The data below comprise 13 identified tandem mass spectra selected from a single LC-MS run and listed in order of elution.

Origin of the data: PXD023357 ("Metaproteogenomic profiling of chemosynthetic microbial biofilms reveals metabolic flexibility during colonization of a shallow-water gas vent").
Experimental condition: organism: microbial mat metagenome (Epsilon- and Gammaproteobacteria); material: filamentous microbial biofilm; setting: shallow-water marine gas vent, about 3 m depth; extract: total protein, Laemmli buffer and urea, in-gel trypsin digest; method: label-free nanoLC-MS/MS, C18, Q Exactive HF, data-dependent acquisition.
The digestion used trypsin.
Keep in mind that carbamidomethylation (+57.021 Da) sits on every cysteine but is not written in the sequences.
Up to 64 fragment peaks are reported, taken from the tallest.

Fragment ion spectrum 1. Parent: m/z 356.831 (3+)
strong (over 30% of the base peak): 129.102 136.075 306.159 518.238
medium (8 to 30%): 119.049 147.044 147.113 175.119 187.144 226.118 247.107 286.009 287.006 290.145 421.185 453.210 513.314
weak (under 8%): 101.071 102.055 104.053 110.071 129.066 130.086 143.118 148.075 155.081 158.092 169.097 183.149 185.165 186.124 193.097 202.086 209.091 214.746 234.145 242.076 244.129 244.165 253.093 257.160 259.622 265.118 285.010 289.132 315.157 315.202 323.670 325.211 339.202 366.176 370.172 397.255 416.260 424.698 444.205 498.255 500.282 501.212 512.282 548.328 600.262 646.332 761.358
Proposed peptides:
1) YGSDKPDMR	secure, 99%
Fragment matches:
104.053 → M immonium
136.075 → Y immonium
158.092 → y1-NH3
175.119 → y1
193.097 → a2
244.129 → DK internal
259.622 → y4²⁺
289.132 → y2-NH3
306.159 → y2
315.157 → y5-NH3²⁺
323.670 → y5²⁺
421.185 → y3
424.698 → y7²⁺
444.205 → y8-H2O²⁺
453.210 → y8²⁺
501.212 → y4-NH3
518.238 → y4
646.332 → y5
761.358 → y6

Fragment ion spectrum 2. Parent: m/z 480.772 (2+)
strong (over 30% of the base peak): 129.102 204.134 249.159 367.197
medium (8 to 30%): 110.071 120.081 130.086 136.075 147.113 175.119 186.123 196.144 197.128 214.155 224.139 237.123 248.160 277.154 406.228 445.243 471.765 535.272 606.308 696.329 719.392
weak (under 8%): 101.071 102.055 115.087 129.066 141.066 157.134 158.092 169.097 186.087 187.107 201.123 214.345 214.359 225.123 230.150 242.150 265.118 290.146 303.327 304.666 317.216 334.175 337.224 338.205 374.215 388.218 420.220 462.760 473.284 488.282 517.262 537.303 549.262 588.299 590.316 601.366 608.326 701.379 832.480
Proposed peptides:
1) QLLAEGTTK	secure, 99%
Fragment matches:
101.071 → a1
102.055 → E immonium
129.102 → y1-H2O
130.086 → y1-NH3
147.113 → y1
214.155 → a2
224.139 → b2-H2O
225.123 → b2-NH3
230.150 → y2-H2O
242.150 → b2
248.160 → y2
337.224 → b3-H2O
338.205 → b3-NH3
388.218 → y4-H2O
406.228 → y4
471.765 → precursor-H2O²⁺
517.262 → y5-H2O
535.272 → y5
537.303 → b5-H2O
588.299 → y6-H2O
606.308 → y6
701.379 → y7-H2O
719.392 → y7
832.480 → y8

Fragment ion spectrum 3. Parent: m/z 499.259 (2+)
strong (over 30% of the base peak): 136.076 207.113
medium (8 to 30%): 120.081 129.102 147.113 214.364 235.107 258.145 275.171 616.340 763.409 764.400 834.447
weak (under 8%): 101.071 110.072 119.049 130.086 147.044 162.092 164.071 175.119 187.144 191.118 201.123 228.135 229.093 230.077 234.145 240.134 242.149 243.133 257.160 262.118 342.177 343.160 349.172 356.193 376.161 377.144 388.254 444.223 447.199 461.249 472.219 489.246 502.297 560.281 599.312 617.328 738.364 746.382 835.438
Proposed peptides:
1) YAFNNIQK	secure, 99%
Fragment matches:
101.071 → Q immonium
120.081 → F immonium
129.102 → y1-H2O
130.086 → y1-NH3
136.076 → Y immonium
147.113 → y1
207.113 → a2
228.135 → NI internal
229.093 → NN internal
235.107 → b2
242.149 → IQ internal
257.160 → y2-H2O
258.145 → y2-NH3
262.118 → FN internal
275.171 → y2
342.177 → NNI internal
356.193 → NIQ internal
376.161 → FNN internal
388.254 → y3
447.199 → AFNN internal
489.246 → FNNI internal
502.297 → y4
599.312 → y5-NH3
616.340 → y5
746.382 → y6-NH3
763.409 → y6
834.447 → y7

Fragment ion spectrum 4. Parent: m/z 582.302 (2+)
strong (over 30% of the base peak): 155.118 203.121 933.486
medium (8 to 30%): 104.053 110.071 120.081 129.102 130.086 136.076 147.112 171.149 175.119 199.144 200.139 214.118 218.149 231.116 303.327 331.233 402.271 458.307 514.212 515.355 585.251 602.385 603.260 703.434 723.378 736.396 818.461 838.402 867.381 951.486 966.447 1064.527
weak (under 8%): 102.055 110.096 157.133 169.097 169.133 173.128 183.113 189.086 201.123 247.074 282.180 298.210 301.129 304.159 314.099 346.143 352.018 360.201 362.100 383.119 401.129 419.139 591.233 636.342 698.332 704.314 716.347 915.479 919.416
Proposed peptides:
1) VMDDTSIALAK	secure, 99%
Fragment matches:
104.053 → M immonium
129.102 → y1-H2O
130.086 → y1-NH3
147.112 → y1
189.086 → TS internal
200.139 → y2-H2O
201.123 → y2-NH3
203.121 → a2
218.149 → y2
231.116 → b2
247.074 → MD internal
298.210 → IAL internal
331.233 → y3
346.143 → b3
362.100 → MDD internal
402.271 → y4
419.139 → DDTS internal
515.355 → y5
602.385 → y6
703.434 → y7
818.461 → y8
915.479 → y9-H2O
933.486 → y9
1064.527 → y10

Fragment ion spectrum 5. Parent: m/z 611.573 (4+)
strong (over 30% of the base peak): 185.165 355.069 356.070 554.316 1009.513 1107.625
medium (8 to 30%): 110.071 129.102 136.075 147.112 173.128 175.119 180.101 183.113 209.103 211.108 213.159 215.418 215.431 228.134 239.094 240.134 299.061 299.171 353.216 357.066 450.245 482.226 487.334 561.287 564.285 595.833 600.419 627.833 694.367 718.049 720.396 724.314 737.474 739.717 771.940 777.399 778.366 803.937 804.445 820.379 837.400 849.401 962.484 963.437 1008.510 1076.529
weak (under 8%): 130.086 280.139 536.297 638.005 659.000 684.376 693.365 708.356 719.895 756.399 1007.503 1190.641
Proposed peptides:
1) INAVAHACPAALM(+15.99)PGSEHLALKR	secure, 99%
Fragment matches:
110.071 → H immonium
175.119 → y1
209.103 → AH internal
211.108 → b2-NH3
228.134 → b2
240.134 → PAA internal
280.139 → AHA internal
299.171 → b3
353.216 → PAAL internal
487.334 → y4
536.297 → y15³⁺
554.316 → y10²⁺
595.833 → y11-CH4SO²⁺
600.419 → y5
627.833 → y11²⁺
659.000 → y18³⁺
684.376 → y12²⁺
719.895 → y13²⁺
737.474 → y6
771.940 → y15-CH4SO²⁺
777.399 → y22³⁺
803.937 → y15²⁺
804.445 → y15²⁺+i
820.379 → b8-NH3
837.400 → b8
1076.529 → b11
1107.625 → y10

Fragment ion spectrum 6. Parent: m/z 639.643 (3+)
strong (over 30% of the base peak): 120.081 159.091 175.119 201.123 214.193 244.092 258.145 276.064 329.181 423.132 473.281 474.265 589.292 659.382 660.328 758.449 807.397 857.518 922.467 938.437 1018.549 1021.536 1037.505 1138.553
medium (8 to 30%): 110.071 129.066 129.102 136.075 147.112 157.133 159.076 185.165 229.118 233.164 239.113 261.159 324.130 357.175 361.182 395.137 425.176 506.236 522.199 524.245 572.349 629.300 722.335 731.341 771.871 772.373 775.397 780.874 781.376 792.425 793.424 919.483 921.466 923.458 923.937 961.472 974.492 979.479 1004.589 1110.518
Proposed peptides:
1) AGDIVGEHTVMFADIGER	secure, 99%
Fragment matches:
110.071 → H immonium
120.081 → F immonium
129.066 → b2
175.119 → y1
201.123 → TV internal
229.118 → DI internal
239.113 → HT internal
244.092 → b3
324.130 → GEH internal
329.181 → a4
357.175 → b4
361.182 → y3
425.176 → GEHT internal
474.265 → y4
589.292 → y5
629.300 → b12²⁺
660.328 → y6
722.335 → b14²⁺
731.341 → y13²⁺
771.871 → y14-H2O²⁺
772.373 → y14-H2O²⁺+i
780.874 → y14²⁺
781.376 → y14²⁺+i
807.397 → y7
938.437 → y8
961.472 → b10-H2O
979.479 → b10
1037.505 → y9
1110.518 → b11
1138.553 → y10

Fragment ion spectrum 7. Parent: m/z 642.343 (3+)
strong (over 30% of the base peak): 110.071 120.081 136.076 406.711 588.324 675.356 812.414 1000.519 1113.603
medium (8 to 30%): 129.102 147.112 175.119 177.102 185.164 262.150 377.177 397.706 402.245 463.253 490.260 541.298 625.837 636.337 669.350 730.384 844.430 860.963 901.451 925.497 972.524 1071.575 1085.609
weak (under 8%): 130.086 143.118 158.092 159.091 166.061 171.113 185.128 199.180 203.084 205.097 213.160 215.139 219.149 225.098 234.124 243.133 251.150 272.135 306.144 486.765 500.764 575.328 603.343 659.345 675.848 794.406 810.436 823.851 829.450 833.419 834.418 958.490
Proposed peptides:
1) GFTLRPGDGVIHSWLNR	secure, 99%
Fragment matches:
110.071 → H immonium
120.081 → F immonium
158.092 → y1-NH3
159.091 → W immonium
175.119 → y1
177.102 → a2
185.164 → VI-CO internal
205.097 → b2
213.160 → VI internal
215.139 → TL internal
225.098 → HS internal
251.150 → IH internal
272.135 → y2-NH3
306.144 → b3
397.706 → y6-H2O²⁺
402.245 → y3
406.711 → y6²⁺
463.253 → y7²⁺
500.764 → b10²⁺
541.298 → y9²⁺
575.328 → b5
588.324 → y4
625.837 → b12²⁺
636.337 → precursor-H2O³⁺
669.350 → b13²⁺
675.356 → y5
675.848 → y12²⁺
794.406 → y6-H2O
810.436 → y14²⁺
812.414 → y6
844.430 → b8
860.963 → y15²⁺
901.451 → b9
925.497 → y7
972.524 → a10
1000.519 → b10
1085.609 → a11
1113.603 → b11

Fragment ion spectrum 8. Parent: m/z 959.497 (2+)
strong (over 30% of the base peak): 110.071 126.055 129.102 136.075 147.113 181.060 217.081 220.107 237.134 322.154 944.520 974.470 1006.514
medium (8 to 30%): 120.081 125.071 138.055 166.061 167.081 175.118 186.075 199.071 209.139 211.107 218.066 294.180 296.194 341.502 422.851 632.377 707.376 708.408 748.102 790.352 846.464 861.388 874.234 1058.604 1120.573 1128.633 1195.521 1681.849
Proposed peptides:
1) VHGGEFYALPQSPQLFK	probable, 90%
Fragment matches:
110.071 → H immonium
120.081 → F immonium
129.102 → y1-H2O
136.075 → Y immonium
147.113 → y1
209.139 → a2
237.134 → b2
294.180 → y2
632.377 → y5
790.352 → b7
861.388 → b8
944.520 → y8
974.470 → b9
1128.633 → y10
1681.849 → y15

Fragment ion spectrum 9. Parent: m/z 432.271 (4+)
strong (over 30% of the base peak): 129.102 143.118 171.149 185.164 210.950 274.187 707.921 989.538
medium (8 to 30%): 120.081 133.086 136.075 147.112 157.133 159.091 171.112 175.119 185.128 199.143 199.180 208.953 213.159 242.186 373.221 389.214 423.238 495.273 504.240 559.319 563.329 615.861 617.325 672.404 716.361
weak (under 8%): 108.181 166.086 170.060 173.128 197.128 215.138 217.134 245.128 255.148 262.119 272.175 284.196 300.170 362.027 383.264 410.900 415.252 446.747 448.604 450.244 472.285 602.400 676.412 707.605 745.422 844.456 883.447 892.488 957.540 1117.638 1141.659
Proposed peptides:
1) LVVAIIKPFKLDDVR	secure, 99%
Fragment matches:
120.081 → F immonium
143.118 → VA-CO internal
157.133 → AI-CO internal
171.112 → VA internal
171.149 → VV-CO internal
175.119 → y1
185.128 → AI internal
185.164 → a2
199.143 → VV internal
213.159 → b2
217.134 → PF-CO internal
242.186 → IK internal
245.128 → PF internal
274.187 → y2
284.196 → VAI internal
373.221 → KPF internal
383.264 → b4
389.214 → y3
446.747 → y7²⁺
448.604 → y11³⁺
472.285 → y12³⁺
495.273 → y8²⁺
504.240 → y4
559.319 → y9²⁺
615.861 → y10²⁺
617.325 → y5
672.404 → y11²⁺
707.921 → y12²⁺
716.361 → PFKLDD internal
745.422 → y6
892.488 → y7
989.538 → y8
1117.638 → y9

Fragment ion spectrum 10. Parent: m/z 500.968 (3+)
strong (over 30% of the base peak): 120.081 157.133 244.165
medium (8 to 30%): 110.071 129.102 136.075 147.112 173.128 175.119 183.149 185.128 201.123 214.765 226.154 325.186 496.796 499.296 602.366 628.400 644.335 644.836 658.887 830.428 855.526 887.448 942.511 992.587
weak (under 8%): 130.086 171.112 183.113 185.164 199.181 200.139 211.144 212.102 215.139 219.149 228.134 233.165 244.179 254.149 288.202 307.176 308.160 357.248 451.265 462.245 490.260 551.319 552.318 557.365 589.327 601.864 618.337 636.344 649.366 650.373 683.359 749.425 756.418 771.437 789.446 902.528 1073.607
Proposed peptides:
1) AINPIHNIASILPK	secure, 99%
Fragment matches:
110.071 → H immonium
129.102 → y1-H2O
130.086 → y1-NH3
147.112 → y1
157.133 → a2
173.128 → SI-CO internal
183.113 → SI-H2O internal
183.149 → PI-CO internal
185.128 → b2
200.139 → IN-CO internal
201.123 → SI internal
211.144 → PI internal
212.102 → NP internal
226.154 → y2-H2O
228.134 → IN internal
244.165 → y2
325.186 → INP internal
357.248 → y3
462.245 → NPIH internal
496.796 → y9²⁺
557.365 → y5
601.864 → y11²⁺
602.366 → y11²⁺+i
628.400 → y6
650.373 → y12-NH3²⁺
658.887 → y12²⁺
855.526 → y8
992.587 → y9

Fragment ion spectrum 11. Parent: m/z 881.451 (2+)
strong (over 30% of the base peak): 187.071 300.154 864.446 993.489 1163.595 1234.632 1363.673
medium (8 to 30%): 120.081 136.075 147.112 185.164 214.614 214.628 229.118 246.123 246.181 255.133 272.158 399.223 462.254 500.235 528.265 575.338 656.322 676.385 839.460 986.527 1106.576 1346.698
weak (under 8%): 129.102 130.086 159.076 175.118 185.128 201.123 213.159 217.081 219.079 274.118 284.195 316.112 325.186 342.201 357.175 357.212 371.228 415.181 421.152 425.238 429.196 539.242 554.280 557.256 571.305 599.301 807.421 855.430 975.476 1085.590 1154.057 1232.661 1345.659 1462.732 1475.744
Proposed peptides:
1) DALVEAGIEGMTISEVK	secure, 99%
Fragment matches:
129.102 → y1-H2O
130.086 → y1-NH3
147.112 → y1
159.076 → a2
185.128 → AL internal
185.164 → LV-CO internal
187.071 → b2
201.123 → IS internal
213.159 → LV internal
217.081 → SE internal
229.118 → VE internal
246.181 → y2
272.158 → a3
284.195 → ALV internal
300.154 → b3
342.201 → LVE internal
357.175 → VEAG internal
357.212 → y3-H2O
371.228 → a4
399.223 → b4
462.254 → y4
528.265 → b5
571.305 → a6
575.338 → y5
599.301 → b6
656.322 → b7
676.385 → y6
807.421 → y7
864.446 → y8
975.476 → y9-H2O
993.489 → y9
1106.576 → y10
1163.595 → y11
1234.632 → y12
1345.659 → y13-H2O
1363.673 → y13
1462.732 → y14

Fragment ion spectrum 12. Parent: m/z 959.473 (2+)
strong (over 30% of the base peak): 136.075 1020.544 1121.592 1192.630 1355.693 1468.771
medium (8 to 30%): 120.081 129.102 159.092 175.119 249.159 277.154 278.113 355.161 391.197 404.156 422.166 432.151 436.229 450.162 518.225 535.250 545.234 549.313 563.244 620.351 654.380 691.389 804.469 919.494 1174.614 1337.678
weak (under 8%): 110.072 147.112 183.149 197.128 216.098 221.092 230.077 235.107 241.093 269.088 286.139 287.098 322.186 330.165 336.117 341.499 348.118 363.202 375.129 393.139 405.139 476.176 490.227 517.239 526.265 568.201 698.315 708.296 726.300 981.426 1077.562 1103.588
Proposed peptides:
1) GDGGYLYATTDLAALNFR	secure, 99%
Fragment matches:
120.081 → F immonium
136.075 → Y immonium
175.119 → y1
221.092 → GY internal
230.077 → b3
235.107 → YA internal
249.159 → YL-CO internal
269.088 → b4-H2O
277.154 → YL internal
278.113 → GGY internal
287.098 → b4
322.186 → y2
330.165 → TDL internal
391.197 → GGYL internal
393.139 → DGGY internal
422.166 → a5
432.151 → b5-H2O
436.229 → y3
450.162 → b5
535.250 → a6
545.234 → b6-H2O
549.313 → y4
563.244 → b6
620.351 → y5
691.389 → y6
708.296 → b7-H2O
804.469 → y7
919.494 → y8
981.426 → b10-H2O
1020.544 → y9
1103.588 → y10-H2O
1121.592 → y10
1174.614 → y11-H2O
1192.630 → y11
1337.678 → y12-H2O
1355.693 → y12
1468.771 → y13

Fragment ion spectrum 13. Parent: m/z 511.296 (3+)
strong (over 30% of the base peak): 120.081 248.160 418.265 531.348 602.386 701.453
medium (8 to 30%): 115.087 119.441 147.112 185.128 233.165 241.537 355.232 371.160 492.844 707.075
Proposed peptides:
1) AAFLEDALVALAVTK	probable, 90%
Fragment matches:
115.087 → a2
120.081 → F immonium
147.112 → y1
185.128 → AL internal
248.160 → y2
355.232 → ALVA internal
418.265 → y4
531.348 → y5
602.386 → y6
701.453 → y7